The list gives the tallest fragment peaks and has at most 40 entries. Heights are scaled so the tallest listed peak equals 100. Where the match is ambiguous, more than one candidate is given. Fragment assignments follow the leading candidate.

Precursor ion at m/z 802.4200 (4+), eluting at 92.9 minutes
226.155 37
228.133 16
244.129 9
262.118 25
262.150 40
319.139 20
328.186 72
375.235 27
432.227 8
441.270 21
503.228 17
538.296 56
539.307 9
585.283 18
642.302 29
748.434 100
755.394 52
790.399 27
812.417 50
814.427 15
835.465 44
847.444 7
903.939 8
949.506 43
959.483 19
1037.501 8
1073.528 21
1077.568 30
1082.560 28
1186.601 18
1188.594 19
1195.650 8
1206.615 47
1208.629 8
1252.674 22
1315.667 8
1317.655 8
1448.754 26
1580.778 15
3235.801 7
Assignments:
262.15  y2
375.24  y3
538.30  y4
748.43  y6
835.47  y7
949.51  y8
1077.57  y9
1206.62  y10
1448.75  y13
790.40  y14²⁺
328.19  b3
441.27  b4
1082.56  b10
1195.65  b11
1252.67  b12
1188.59  y10-H2O
226.16  int(PK)
228.13  int(NI)
262.12  int(FN)
319.14  int(GFN)
585.28  int(PKTEE)
Likeliest peptide: VVELPKTEEGLGFNIMGGKEQNSPIYISR selected as M+1 (confidence 0.50); alternatively VVELPKTEEGLGFN[+0.9840]IMGGKEQNSPIYISR (confidence 0.40)
Protein match: Protein lin-7 homolog C (LIN7C, Q9NUP9); Precursor neutral mass: 3205.651 Da (M+1 peak)

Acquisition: The biological source of the sample is Homo sapiens. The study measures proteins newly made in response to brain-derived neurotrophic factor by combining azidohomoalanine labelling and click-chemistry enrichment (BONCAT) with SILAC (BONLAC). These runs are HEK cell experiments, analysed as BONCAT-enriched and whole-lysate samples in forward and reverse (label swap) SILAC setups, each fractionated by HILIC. Recorded for this sample: material: cultured cells; fraction: HILIC fraction 14. Cleaved with trypsin. The fragments were produced by HCD.